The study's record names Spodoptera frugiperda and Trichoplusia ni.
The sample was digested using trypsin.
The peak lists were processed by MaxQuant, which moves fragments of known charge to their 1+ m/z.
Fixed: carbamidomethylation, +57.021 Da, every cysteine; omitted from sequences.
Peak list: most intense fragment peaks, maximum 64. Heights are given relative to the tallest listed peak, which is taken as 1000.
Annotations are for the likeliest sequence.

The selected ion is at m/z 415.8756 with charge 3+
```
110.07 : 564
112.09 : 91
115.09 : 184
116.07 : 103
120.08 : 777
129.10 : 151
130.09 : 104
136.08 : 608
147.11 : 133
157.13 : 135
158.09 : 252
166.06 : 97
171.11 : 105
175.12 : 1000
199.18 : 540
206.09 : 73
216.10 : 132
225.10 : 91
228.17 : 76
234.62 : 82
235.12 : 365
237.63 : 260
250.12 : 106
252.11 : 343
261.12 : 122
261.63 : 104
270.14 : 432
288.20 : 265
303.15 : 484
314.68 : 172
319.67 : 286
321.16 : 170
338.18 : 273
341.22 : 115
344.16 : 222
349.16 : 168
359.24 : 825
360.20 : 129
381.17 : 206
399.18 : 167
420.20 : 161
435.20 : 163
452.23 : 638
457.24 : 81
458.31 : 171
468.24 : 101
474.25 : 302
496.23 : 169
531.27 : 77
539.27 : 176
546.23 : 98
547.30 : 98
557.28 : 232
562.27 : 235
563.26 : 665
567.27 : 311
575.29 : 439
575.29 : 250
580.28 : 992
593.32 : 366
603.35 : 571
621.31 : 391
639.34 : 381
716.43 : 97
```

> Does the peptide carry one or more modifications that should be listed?
No, none.

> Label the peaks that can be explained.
[(175.12, "y1+"), (338.18, "y2+"), (452.23, "y3+"), (580.28, "y4+"), (420.20, "b4+"), (567.27, "b5+"), (158.09, "y1-NH3+"), (321.16, "y2-NH3+"), (435.20, "y3-NH3+"), (562.27, "y4-H2O+"), (563.26, "y4-NH3+"), (539.27, "a5+"), (349.16, "int(PHN)"), (399.18, "int(HNF)"), (496.23, "int(PHNF)"), (110.07, "imm(H)"), (112.09, "imm(R-NH3)"), (120.08, "imm(F)"), (136.08, "imm(Y)")]

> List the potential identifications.
APHNFVQNYR [very strong]

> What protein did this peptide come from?
Elongator complex protein 2 (SFRICE_017755, A0A2H1WPH4, Spodoptera frugiperda), residues 457 to 466; the same sequence is also encoded elsewhere (other genes: 1).

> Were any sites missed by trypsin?
Missed cleavages: none.

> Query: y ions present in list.
y1, y2, y3 and y4.